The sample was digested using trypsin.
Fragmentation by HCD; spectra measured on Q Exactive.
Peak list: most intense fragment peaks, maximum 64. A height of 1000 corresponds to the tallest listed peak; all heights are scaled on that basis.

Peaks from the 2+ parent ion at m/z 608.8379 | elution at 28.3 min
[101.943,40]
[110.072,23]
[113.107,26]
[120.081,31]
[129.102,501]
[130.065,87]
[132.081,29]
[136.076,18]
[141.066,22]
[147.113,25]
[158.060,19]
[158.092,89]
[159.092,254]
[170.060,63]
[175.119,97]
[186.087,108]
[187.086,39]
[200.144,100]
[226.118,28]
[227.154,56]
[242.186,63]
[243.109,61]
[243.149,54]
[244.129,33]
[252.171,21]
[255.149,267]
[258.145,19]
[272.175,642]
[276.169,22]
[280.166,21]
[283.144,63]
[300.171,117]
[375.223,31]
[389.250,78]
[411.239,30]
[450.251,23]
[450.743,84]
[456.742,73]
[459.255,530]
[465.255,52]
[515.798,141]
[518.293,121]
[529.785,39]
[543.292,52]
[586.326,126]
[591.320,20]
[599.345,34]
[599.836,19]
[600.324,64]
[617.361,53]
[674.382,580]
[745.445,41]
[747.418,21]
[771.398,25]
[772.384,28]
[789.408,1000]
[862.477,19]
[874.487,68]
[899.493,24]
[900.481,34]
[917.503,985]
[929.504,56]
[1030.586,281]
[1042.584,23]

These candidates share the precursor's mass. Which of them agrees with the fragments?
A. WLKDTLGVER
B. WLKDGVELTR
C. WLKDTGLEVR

WLKDGVELTR, candidate B.

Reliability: 99%
Fragment annotation: 158.092 [y1-NH3], 159.092 [W immonium], 175.119 [y1], 242.186 [int LK], 244.129 [int KD], 272.175 [a2], 276.169 [y2], 300.171 [b2], 389.250 [y3], 411.239 [b3-NH3], 450.251 [y8-H2O²⁺], 450.743 [y8-NH3²⁺], 459.255 [y8²⁺], 515.798 [y9²⁺], 518.293 [y4], 543.292 [b4], 599.345 [y5-H2O], 599.836 [precursor-H2O²⁺], 617.361 [y5], 674.382 [y6], 771.398 [y7-H2O], 772.384 [y7-NH3], 789.408 [y7], 899.493 [y8-H2O], 900.481 [y8-NH3], 917.503 [y8], 1030.586 [y9]